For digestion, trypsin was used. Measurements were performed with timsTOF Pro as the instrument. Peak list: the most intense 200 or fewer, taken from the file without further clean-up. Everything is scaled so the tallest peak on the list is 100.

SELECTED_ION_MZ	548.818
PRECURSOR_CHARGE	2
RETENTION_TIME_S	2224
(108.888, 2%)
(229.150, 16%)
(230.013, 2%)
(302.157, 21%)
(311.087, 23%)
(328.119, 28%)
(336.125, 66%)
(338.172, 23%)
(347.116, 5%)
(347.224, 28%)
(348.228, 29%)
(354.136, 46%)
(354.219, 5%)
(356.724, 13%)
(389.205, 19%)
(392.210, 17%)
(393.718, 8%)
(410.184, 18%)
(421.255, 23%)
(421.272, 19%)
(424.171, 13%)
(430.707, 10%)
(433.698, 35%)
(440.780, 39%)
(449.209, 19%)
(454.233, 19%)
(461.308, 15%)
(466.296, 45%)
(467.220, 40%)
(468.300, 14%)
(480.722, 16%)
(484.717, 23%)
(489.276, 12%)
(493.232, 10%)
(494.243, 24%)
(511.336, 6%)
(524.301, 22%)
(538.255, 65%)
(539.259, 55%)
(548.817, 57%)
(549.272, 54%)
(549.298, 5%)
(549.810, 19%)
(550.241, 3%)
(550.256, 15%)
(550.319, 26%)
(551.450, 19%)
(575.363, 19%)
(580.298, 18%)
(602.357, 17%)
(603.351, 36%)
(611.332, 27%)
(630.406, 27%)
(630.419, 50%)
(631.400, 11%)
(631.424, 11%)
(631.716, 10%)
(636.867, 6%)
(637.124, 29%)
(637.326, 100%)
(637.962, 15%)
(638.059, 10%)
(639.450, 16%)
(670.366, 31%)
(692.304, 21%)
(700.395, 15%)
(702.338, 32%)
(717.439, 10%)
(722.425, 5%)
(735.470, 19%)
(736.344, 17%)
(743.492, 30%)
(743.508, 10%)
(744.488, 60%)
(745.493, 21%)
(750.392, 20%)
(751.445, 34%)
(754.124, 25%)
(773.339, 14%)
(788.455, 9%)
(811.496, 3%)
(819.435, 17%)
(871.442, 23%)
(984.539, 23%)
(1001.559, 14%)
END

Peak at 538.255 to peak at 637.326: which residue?
The step is 99.071; valine (V) has residue mass 99.068 and matches it.

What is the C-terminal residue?
Lysine, symbol K.

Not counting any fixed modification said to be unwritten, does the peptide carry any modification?
The answer is no.

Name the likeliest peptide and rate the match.
#1 SEHLAVISIK (confident, 99%)

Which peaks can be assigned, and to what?
336.13  b(3)-H2O
347.22  y(3)
354.14  b(3)
440.78  y(8)++
449.21  b(4)-H2O
467.22  b(4)
538.26  b(5)
548.82  parent++
630.42  y(6)
631.42  y(6) M+1
637.33  b(6)
743.51  y(7)
750.39  b(7)
819.44  b(8)-H2O

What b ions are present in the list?
b3, b4, b5, b6 and b7.

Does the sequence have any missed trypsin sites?
No, none.